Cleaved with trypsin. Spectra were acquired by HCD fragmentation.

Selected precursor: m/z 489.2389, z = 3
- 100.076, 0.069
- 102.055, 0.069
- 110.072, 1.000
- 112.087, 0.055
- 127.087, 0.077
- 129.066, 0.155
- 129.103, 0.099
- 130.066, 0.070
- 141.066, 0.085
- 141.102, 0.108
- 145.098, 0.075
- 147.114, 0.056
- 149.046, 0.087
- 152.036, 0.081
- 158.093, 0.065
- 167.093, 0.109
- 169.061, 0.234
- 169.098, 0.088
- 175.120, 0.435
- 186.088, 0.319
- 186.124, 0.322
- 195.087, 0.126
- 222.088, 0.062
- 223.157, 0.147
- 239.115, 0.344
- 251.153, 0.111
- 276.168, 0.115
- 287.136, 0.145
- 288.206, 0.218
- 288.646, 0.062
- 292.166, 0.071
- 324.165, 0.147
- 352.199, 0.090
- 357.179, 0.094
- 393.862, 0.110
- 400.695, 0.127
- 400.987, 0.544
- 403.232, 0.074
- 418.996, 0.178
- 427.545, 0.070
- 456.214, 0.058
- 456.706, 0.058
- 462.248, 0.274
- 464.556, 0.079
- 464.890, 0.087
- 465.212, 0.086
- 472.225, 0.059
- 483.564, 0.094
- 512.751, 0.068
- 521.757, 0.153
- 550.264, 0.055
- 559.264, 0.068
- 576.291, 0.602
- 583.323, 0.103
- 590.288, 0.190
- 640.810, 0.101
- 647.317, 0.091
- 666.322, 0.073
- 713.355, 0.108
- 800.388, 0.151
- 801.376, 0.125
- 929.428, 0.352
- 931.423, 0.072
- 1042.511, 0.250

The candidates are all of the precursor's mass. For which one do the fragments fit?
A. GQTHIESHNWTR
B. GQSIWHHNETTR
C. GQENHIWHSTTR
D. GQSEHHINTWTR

Answer: A

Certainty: high
Fragment assignments: 102.055 -> E immonium, 110.072 -> H immonium, 112.087 -> R-NH3 immonium, 158.093 -> a2, 169.061 -> b2-NH3, 175.120 -> y1, 186.088 -> b2, 223.157 -> internal HI-CO, 239.115 -> internal TH, 251.153 -> internal HI, 276.168 -> y2, 287.136 -> b3, 288.646 -> y4²⁺, 352.199 -> internal THI, 357.179 -> y5²⁺, 393.862 -> y9³⁺, 400.695 -> y6²⁺, 427.545 -> y10³⁺, 456.214 -> y7-H2O²⁺, 456.706 -> y7-NH3²⁺, 462.248 -> y3, 465.212 -> y7²⁺, 483.564 -> p-NH3³⁺, 512.751 -> y8-H2O²⁺, 521.757 -> y8²⁺, 559.264 -> y4-NH3, 576.291 -> y4, 590.288 -> y9²⁺, 640.810 -> y10²⁺, 666.322 -> b6, 713.355 -> y5, 800.388 -> y6, 929.428 -> y7, 1042.511 -> y8